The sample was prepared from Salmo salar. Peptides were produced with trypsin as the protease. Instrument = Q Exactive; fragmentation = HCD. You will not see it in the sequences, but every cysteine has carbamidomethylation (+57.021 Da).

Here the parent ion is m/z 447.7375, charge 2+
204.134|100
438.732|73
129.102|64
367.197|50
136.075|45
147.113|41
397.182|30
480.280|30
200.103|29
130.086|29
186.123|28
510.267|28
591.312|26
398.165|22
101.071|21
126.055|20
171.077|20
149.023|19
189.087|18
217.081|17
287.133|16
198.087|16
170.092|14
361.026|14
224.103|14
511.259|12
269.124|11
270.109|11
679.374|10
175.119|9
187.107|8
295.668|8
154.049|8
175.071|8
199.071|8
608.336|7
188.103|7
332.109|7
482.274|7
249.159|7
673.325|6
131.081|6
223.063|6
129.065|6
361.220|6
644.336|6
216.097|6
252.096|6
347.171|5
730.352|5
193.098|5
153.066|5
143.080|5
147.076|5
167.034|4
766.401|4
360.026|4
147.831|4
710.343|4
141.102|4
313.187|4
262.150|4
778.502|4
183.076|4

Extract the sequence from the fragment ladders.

The precursor appears at m/z 447.7375 with charge 2+; its neutral mass is 893.460 Da.

y ladder, read from the C-terminal end, beginning with water plus a proton (19.018):
y1 147.113: +128.095 = K
y2 204.134: +57.021 = G
y3 367.197: +163.063 = Y
y4 480.280: +113.083 = L/I
y5 608.336: +128.056 = Q
y6 679.374: +71.038 = A
y7 766.401: +87.027 = S
Spacing between the final y ion and MH+: 128.07 = Q

The b-ion series, read from the N-terminus, with a start of 1.007 (one proton):
b2 216.097: +215.090 = a gap (could be N + T, or Q + S, in either order)
b3 287.133: +71.036 = A

The matched sequence, QSAQLYGK, has a theoretical mass of 893.461 Da. The masses do not tell L from I, so that choice is not read from the ladders.

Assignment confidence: firm, 99%
Peak identities:
a1: 101.071
y1-H2O: 129.102
y1-NH3: 130.086
imm Y: 136.075
y1: 147.113
y2-H2O: 186.123
y2-NH3: 187.107
a2: 188.103
b2-H2O: 198.087
b2-NH3: 199.071
int AQ: 200.103
y2: 204.134
b2: 216.097
b3-H2O: 269.124
b3-NH3: 270.109
b3: 287.133
int AQL: 313.187
y3: 367.197
b4-H2O: 397.182
b4-NH3: 398.165
prec-H2O^2: 438.732
y4: 480.280
b5-H2O: 510.267
y5-NH3: 591.312
y5: 608.336
b6-H2O: 673.325
y6: 679.374
b7-H2O: 730.352
y7: 766.401